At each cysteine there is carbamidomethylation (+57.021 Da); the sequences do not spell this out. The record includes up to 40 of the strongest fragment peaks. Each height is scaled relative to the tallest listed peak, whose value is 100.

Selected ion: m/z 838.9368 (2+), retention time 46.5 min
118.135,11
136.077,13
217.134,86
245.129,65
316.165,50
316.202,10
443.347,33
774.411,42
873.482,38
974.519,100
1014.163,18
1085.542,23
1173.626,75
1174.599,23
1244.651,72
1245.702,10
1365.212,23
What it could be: {"STPFAAQTVAETAVQR": "90%"}
Elemental formula: C72H117N21O25
Theoretical neutral mass: 1675.8529 Da
Mass error: +3.6 ppm
Bonds covered: 5 of 15
Protein match: Small ribosomal subunit protein uS11 (rpsK, A0AA87NTY6)
Residues: 56-71
Precursor neutral mass: 1675.859 Da
Annotated peaks: 217.134 (internal PF-CO), 245.129 (internal PF), 316.165 (internal PFA), 774.411 (y_7), 873.482 (y_8), 974.519 (y_9), 1085.542 (b_11-H2O), 1173.626 (y_11), 1244.651 (y_12)

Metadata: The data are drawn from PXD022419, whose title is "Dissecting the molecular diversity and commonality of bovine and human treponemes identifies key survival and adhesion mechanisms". Recorded for this sample: material: cell pellet. The digestion used trypsin. MS used: Q Exactive.